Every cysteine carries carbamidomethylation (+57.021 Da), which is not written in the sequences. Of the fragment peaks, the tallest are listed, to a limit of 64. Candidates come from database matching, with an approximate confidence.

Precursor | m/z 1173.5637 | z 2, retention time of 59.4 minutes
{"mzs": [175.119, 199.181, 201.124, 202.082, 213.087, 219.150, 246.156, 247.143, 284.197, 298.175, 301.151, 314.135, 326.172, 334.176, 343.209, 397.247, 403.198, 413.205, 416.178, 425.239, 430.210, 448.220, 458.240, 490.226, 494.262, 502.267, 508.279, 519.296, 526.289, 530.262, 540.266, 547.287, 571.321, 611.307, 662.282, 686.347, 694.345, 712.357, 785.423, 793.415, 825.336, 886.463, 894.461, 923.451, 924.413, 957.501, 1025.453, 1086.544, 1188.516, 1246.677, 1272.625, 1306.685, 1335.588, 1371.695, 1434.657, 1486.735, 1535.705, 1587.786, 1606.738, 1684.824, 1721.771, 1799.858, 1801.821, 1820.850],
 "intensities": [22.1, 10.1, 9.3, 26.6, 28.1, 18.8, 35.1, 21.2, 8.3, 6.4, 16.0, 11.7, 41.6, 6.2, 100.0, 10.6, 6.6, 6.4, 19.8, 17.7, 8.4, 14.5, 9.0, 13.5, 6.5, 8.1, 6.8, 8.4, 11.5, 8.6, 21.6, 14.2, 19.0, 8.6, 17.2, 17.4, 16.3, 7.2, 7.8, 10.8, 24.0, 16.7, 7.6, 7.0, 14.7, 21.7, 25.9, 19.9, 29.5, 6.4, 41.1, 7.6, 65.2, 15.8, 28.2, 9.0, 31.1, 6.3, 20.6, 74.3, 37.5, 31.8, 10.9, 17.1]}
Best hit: VTPDLVDATVFYTVYGDEDAR, 99%
Modifications: none | Chemical formula: C105H156N24O37 | Precursor error: +2.8 ppm | Source protein: Ribosome-binding factor A (rbfA, Q0RDS6) | Organism: Frankia alni | Observed mass: 2345.113 Da | Residues whose order the peaks leave open: V1-T2, G16-D17, E18-D19
Interpreted peaks:
175.119 y1
201.124 b2
213.087 int(PD)
246.156 y2
298.175 b3
314.135 int(TPD)
326.172 int(PDL)
413.205 b4
425.239 int(PDLV)
490.226 y4
508.279 b5-18
526.289 b5
540.266 int(PDLVD)
611.307 int(PDLVDA)
662.282 y6
793.415 b8-18
825.336 y7
894.461 b9-18
924.413 y8
1025.453 y9
1188.516 y10
1335.588 y11
1434.657 y12
1535.705 y13
1606.738 y14
1721.771 y15
1820.850 y16
Looks chimeric with: FVSNVDPTDVWEATVDLDPAR, charge 2, m/z 1173.57; its peaks: b2 247.143, b3 334.176, y3 343.209, b4 448.220, y4 458.240, b5 547.287, y5 571.321, y6 686.347, y8 886.463, y9 957.501, y10 1086.544, y11 1272.625, y12 1371.695, y15 1684.824, y16 1799.858

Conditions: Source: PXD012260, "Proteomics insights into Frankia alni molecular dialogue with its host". The specimen is from Frankia alni ACN14a. Recorded for this sample: strain: ACN14a. Protein cleavage by trypsin. Spectra from Q Exactive.